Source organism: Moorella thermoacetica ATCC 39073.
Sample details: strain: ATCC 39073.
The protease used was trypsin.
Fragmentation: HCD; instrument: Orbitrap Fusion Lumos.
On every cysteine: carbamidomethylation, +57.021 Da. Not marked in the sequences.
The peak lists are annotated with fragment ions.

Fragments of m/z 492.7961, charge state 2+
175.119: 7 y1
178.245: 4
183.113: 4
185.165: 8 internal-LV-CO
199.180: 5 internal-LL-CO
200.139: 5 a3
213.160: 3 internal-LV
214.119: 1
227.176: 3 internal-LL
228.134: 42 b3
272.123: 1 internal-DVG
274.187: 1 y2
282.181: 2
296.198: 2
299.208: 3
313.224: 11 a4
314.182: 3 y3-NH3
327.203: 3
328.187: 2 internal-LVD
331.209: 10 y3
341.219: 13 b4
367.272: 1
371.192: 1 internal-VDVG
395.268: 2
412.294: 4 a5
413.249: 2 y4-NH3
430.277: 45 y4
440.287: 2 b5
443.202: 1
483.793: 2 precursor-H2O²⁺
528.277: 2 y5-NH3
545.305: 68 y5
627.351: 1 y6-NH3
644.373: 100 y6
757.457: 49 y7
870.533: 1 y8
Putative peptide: GGLLVDVGVR (prob. 99%)
PTMs: none
Precursor error: +1.3 ppm
Matched intensity: 94%
Backbone bonds with an ion: 8 of 9
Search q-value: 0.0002
Observed mass: 983.578 Da
Residues the ladder does not order: none